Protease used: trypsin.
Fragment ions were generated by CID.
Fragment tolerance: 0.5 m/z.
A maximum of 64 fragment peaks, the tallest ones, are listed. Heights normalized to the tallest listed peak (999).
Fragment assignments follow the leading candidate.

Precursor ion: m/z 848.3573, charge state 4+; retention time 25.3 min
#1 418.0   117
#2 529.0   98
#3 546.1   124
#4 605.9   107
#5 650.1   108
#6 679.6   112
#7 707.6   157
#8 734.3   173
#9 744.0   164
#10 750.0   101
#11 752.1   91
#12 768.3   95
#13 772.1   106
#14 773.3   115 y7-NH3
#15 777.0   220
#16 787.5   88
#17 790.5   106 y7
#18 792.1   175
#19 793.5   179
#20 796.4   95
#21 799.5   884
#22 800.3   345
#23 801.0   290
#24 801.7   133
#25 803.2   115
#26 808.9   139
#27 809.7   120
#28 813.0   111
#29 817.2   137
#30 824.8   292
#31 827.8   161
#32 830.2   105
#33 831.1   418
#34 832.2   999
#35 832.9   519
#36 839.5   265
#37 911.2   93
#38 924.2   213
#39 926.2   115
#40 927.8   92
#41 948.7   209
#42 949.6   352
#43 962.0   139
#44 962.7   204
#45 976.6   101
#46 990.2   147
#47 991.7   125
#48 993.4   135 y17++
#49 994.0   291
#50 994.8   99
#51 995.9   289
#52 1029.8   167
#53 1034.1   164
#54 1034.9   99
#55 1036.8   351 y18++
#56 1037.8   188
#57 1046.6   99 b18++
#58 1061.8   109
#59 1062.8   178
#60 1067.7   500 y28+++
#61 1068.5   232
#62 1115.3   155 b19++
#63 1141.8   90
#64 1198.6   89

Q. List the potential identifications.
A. [Acetyl]-M[Oxidation]DTTDEKDPNISGQKEEDHQDEEDQPSSK
Est. probability: 98%

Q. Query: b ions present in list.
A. b18 and b19.

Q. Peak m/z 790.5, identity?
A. The peak at m/z 790.5 is y7: the last 7 residues (EDQPSSK), charge 1+.